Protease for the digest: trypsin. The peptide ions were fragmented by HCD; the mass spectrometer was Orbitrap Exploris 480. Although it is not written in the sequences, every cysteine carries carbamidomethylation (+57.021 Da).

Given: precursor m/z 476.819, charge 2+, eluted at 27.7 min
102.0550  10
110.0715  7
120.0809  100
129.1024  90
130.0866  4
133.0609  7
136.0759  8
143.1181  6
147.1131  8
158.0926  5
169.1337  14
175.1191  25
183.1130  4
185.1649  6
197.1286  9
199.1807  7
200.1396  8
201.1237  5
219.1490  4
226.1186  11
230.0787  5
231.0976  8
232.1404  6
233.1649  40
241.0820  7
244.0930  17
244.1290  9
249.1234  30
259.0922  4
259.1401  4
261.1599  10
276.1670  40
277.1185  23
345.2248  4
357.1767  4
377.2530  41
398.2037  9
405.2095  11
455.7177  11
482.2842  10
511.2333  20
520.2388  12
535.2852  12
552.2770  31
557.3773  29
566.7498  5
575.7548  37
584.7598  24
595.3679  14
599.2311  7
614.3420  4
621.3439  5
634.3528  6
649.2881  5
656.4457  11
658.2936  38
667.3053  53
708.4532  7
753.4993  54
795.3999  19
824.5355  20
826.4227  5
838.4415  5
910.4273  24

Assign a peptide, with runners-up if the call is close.
KAPVGLVLR [99%]

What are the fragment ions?
mz,ion
158.09,y1-NH3
175.12,y1
183.11,b2-NH3
200.14,b2
377.25,y7(2+)
557.38,y5
656.45,y6
753.50,y7
824.54,y8

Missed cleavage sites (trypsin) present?
Yes, 1; the enzyme did not cut after K1.